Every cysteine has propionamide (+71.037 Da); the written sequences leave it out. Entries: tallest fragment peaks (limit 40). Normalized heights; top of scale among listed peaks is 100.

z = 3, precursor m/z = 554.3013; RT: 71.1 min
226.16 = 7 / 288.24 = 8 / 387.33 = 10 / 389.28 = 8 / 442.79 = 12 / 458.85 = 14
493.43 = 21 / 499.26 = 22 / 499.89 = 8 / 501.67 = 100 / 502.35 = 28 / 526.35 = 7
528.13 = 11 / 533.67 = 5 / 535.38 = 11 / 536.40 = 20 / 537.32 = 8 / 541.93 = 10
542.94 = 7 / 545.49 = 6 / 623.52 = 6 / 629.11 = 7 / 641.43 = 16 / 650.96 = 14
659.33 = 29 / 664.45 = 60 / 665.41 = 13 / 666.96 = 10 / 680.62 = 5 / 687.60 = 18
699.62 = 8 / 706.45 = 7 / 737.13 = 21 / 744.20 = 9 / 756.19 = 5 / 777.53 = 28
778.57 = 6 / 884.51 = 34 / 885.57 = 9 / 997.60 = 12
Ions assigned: 288.24 y2 +LR, 387.33 y3 +V, 664.45 y5 +YN, 777.53 y6 +L, 501.67 y8^2 +PQ, 680.62 y11^2 +DEL, 737.13 y12^2 +L, 659.33 b6, 884.51 b8 +PQ, 442.79 b8^2, 997.60 b9 +L, 499.26 b9^2, 687.60 b12^2 +YNV, 744.20 b13^2 +L, 641.43 b6-H2O, 629.11 b11-H2O^2, 665.41 y5+i, 778.57 y6+i, 885.57 b8+i
First choice: TSLDELPQLYNVLR - almost certain
Formula: C74H121N19O24; Calculated monoisotopic mass: 1659.8832 Da; Error: -0.7 ppm; Share of listed intensity explained: 65%; Backbone bonds with an ion: 8 of 13; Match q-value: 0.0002

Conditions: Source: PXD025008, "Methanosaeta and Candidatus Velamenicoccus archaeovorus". The sample: run type: fraction series; organism: Methanosaeta and Candidatus Velamenicoccus archaeovorus (enrichment culture); material: cells; medium: methanogenic medium with limonene as carbon source; extract: 10 000 S pellet (10kS cells); fraction: gel slice 02. Enzyme used for proteolysis: trypsin. The fragmentation method was CID, and the measurements were made on LTQ Orbitrap Velos. Expect fragment mass errors of up to 0.5 m/z.